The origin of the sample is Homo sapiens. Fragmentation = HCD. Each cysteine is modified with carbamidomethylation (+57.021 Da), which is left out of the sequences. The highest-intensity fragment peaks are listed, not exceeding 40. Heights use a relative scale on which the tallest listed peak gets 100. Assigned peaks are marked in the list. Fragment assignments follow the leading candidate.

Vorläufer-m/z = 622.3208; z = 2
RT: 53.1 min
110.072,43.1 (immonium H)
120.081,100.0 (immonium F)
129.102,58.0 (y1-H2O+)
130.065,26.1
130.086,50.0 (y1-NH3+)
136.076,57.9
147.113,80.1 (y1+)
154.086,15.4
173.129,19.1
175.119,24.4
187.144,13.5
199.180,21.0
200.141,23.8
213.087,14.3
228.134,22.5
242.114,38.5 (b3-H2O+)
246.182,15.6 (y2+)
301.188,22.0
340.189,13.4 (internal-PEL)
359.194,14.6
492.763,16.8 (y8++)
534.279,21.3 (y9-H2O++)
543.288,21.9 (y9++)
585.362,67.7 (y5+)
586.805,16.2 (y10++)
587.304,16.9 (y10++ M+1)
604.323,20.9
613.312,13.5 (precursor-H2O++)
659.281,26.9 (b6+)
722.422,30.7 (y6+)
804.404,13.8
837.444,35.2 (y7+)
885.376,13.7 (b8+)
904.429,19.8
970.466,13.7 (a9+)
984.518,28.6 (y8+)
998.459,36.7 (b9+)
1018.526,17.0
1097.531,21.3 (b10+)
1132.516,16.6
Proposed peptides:
1) ASTFDHPELVK (99%)
Mass error: +2.1 ppm
Protein match: T-complex protein 1 subunit beta (CCT2, P78371)
Organism: Homo sapiens
Measured neutral mass: 1242.627 Da